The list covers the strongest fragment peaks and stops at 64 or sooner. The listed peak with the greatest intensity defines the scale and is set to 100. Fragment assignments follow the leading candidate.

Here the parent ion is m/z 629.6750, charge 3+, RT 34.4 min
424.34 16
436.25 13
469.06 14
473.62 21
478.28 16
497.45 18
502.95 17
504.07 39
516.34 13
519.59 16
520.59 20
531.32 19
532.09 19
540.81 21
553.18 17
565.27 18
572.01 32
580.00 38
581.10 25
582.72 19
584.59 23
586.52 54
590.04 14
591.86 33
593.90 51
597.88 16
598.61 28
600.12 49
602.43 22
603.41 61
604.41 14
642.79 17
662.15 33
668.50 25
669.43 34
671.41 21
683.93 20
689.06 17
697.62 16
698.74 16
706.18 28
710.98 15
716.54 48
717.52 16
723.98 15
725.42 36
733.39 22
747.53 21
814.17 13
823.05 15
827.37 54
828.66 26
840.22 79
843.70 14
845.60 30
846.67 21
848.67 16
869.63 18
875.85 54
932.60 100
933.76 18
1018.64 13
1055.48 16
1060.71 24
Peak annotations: {"424.34": "b4+", "478.28": "b8++", "516.34": "y4+", "572.01": "b15+++", "586.52": "b10++", "603.41": "y5+", "604.41": "y5+ M+1", "668.50": "y11++", "671.41": "a6+", "716.54": "y6+", "717.52": "y6+ M+1", "827.37": "b7+", "840.22": "y14++", "845.60": "y7+", "846.67": "y7+ M+1", "875.85": "y15++", "932.60": "y8+", "933.76": "y8+ M+1", "1060.71": "y9+"}
Suggested sequence: HASKQFQKSEISIVER 0.99
PTMs: none
Calculated monoisotopic mass: 1886.0010 Da
Precursor mass error: +1.1 ppm
Matched intensity: 41%
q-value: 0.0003
Source protein: Small ribosomal subunit protein uS7 (rps7, A0A8T5C136)
Residues: 56-71
Species: Haloferax volcanii

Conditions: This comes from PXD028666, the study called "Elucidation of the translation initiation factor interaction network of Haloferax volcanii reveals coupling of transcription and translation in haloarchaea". In terms of species, the sample is from Haloferax volcanii. Sample details: material: cytoplasmic extract, nickel affinity eluate; extract: His6-tag co-affinity isolation, tryptic digest. Cleavage enzyme: trypsin. How were the spectra acquired? On LTQ Orbitrap Velos, using CID. The fragment scans are low resolution (about ±0.5 m/z).